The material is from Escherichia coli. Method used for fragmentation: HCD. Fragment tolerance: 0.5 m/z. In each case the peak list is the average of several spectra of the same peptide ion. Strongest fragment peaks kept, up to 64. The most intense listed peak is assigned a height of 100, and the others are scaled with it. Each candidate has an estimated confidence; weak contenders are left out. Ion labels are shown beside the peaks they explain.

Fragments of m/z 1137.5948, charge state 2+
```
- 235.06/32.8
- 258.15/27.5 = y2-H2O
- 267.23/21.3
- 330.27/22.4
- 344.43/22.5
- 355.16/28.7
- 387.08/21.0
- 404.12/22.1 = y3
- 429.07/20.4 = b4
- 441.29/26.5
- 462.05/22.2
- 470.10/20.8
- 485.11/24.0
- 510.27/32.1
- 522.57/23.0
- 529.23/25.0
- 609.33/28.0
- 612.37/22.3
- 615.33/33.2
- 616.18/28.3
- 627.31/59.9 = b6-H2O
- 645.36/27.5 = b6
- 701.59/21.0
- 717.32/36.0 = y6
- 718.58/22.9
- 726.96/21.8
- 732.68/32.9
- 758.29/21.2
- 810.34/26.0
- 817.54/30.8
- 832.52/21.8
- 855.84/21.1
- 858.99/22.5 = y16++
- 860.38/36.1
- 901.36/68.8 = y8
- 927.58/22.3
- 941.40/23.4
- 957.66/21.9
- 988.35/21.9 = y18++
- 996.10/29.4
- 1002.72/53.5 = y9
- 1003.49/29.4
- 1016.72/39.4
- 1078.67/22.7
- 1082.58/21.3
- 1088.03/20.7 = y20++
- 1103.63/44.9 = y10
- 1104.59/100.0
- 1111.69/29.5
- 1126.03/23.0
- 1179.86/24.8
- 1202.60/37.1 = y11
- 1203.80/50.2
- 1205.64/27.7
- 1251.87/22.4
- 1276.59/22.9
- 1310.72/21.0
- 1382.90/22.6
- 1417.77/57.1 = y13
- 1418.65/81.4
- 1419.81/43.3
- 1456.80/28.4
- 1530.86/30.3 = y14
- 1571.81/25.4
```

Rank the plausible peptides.
VSLEESVLSQVTTAIQNAQEK, probability 99%

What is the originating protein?
Flagellar hook-associated protein 3 (flgL, P29744), residues 73 to 93.

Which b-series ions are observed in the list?
b4 and b6.